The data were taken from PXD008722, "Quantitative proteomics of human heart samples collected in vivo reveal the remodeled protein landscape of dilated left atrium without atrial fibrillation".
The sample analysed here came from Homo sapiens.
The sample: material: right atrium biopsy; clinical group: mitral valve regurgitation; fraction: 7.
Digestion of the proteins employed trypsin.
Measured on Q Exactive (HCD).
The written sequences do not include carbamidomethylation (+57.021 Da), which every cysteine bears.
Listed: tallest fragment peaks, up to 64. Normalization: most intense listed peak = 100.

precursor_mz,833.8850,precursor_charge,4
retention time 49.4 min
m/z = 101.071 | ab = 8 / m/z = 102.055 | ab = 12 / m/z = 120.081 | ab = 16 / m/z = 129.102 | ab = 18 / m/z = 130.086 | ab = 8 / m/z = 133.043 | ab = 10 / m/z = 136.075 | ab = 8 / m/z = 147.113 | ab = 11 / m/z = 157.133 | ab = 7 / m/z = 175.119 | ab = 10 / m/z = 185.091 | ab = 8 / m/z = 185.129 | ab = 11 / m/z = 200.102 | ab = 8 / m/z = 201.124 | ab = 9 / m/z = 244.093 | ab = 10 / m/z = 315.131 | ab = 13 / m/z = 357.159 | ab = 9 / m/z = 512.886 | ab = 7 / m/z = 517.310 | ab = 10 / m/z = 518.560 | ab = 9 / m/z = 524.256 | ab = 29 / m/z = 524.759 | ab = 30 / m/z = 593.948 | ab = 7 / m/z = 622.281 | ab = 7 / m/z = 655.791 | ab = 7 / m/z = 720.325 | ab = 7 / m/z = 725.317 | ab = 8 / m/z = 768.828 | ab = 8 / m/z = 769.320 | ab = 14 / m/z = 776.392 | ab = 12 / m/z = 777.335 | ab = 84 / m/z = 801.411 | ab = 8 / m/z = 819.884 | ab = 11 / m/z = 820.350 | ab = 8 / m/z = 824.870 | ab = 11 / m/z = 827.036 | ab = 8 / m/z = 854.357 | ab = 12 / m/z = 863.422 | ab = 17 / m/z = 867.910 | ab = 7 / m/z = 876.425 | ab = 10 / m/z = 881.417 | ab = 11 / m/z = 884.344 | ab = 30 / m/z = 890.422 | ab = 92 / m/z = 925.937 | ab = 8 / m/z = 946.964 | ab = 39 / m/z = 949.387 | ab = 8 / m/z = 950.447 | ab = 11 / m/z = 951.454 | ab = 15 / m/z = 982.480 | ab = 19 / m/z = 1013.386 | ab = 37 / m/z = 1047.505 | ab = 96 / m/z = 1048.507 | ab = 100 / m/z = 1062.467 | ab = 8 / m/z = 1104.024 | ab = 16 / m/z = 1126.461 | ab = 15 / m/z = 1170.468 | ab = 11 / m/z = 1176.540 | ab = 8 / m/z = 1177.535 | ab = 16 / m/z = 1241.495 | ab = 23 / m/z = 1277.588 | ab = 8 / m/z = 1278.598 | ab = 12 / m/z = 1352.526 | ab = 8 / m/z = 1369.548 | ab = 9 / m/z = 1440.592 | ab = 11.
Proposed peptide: KKADLHDEEDEQDILLAQDLEDM[Oxidation]W[Dioxidation]EQK
Confidence: 0.85
Modified residues: oxidation on M23 and dioxidation on W24; Formula: C140H218N36O56S; Explained intensity: 64%; Cleavages seen: 13 of 26; Source protein: Large ribosomal subunit protein mL46 (MRPL46, Q9H2W6); Taxon: Homo sapiens; Observed mass: 3331.511 Da
Annotated peaks:
m/z = 101.071 | ab = 8 | ann = Q immonium / m/z = 102.055 | ab = 12 | ann = E immonium / m/z = 120.081 | ab = 16 | ann = ? / m/z = 129.102 | ab = 18 | ann = b2²⁺ / m/z = 130.086 | ab = 8 | ann = y1-NH3 / m/z = 133.043 | ab = 10 | ann = ? / m/z = 136.075 | ab = 8 | ann = ? / m/z = 147.113 | ab = 11 | ann = y1 / m/z = 157.133 | ab = 7 | ann = int. LA-CO / m/z = 175.119 | ab = 10 | ann = ? / m/z = 185.091 | ab = 8 | ann = ? / m/z = 185.129 | ab = 11 | ann = int. LA / m/z = 200.102 | ab = 8 | ann = int. AQ / m/z = 201.124 | ab = 9 | ann = ? / m/z = 244.093 | ab = 10 | ann = int. QD / m/z = 315.131 | ab = 13 | ann = int. AQD / m/z = 357.159 | ab = 9 | ann = ? / m/z = 512.886 | ab = 7 | ann = ? / m/z = 517.310 | ab = 10 | ann = ? / m/z = 518.560 | ab = 9 | ann = b13³⁺ / m/z = 524.256 | ab = 29 | ann = ? / m/z = 524.759 | ab = 30 | ann = b9-H2O²⁺ / m/z = 593.948 | ab = 7 | ann = b15³⁺ / m/z = 622.281 | ab = 7 | ann = y4 / m/z = 655.791 | ab = 7 | ann = b11²⁺ / m/z = 720.325 | ab = 7 | ann = ? / m/z = 725.317 | ab = 8 | ann = ? / m/z = 768.828 | ab = 8 | ann = b13-NH3²⁺ / m/z = 769.320 | ab = 14 | ann = y5 / m/z = 776.392 | ab = 12 | ann = ? / m/z = 777.335 | ab = 84 | ann = b13²⁺ / m/z = 801.411 | ab = 8 | ann = ? / m/z = 819.884 | ab = 11 | ann = ? / m/z = 820.350 | ab = 8 | ann = y6-CH4SO / m/z = 824.870 | ab = 11 | ann = b14-H2O²⁺ / m/z = 827.036 | ab = 8 | ann = ? / m/z = 854.357 | ab = 12 | ann = ? / m/z = 863.422 | ab = 17 | ann = ? / m/z = 867.910 | ab = 7 | ann = ? / m/z = 876.425 | ab = 10 | ann = ? / m/z = 881.417 | ab = 11 | ann = b15-H2O²⁺ / m/z = 884.344 | ab = 30 | ann = y6 / m/z = 890.422 | ab = 92 | ann = b15²⁺ / m/z = 925.937 | ab = 8 | ann = ? / m/z = 946.964 | ab = 39 | ann = b16²⁺ / m/z = 949.387 | ab = 8 | ann = y7-CH4SO / m/z = 950.447 | ab = 11 | ann = ? / m/z = 951.454 | ab = 15 | ann = ? / m/z = 982.480 | ab = 19 | ann = b17²⁺ / m/z = 1013.386 | ab = 37 | ann = y7 / m/z = 1047.505 | ab = 96 | ann = ? / m/z = 1048.507 | ab = 100 | ann = b9-H2O / m/z = 1062.467 | ab = 8 | ann = y8-CH4SO / m/z = 1104.024 | ab = 16 | ann = b19²⁺ / m/z = 1126.461 | ab = 15 | ann = y8 / m/z = 1170.468 | ab = 11 | ann = ? / m/z = 1176.540 | ab = 8 | ann = ? / m/z = 1177.535 | ab = 16 | ann = ? / m/z = 1241.495 | ab = 23 | ann = y9 / m/z = 1277.588 | ab = 8 | ann = ? / m/z = 1278.598 | ab = 12 | ann = ? / m/z = 1352.526 | ab = 8 | ann = y10-NH3 / m/z = 1369.548 | ab = 9 | ann = y10 / m/z = 1440.592 | ab = 11 | ann = y11.